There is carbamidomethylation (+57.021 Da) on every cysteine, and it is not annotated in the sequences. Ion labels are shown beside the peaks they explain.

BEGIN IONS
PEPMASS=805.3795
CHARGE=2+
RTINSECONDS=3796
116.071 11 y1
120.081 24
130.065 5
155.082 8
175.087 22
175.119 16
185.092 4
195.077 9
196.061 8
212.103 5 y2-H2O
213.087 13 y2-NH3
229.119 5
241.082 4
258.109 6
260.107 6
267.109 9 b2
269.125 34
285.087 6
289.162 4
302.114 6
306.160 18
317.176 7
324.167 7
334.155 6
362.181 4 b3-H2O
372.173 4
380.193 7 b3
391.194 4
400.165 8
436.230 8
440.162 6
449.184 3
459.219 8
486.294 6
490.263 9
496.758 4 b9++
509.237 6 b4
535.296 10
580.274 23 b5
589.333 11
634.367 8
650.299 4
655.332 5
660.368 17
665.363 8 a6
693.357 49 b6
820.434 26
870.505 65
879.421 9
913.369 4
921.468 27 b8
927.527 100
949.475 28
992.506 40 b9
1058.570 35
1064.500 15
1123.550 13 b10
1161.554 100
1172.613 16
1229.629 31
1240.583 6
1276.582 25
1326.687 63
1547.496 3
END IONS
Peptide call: HEIEALIDAMQENP (confident, 99%)
PTMs: none; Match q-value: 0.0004; Protein match: V-type ATP synthase beta chain (atpB, A0A0B7GQB5); Position in protein: 468-481; Observed mass: 1608.744 Da; Order not fixed by the main ion series: H1-E2, I7-D8, Q11-N13
Another precursor seems to contribute: FWDPDEGEVVFGGR (2+), giving y1 175.119 | y3 289.162 | b2 334.155 | y4 436.230 | b3 449.184 | y5 535.296 | y6 634.367 | y8 820.434 | y9 949.475 | y10 1064.500 | y11 1161.554 | y12 1276.582

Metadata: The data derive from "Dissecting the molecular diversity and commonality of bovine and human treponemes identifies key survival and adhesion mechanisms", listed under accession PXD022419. Sample conditions: organism: Treponema phagedenis; material: cell pellet. The protein sample was treated with trypsin for digestion. Instrument for these spectra: Q Exactive.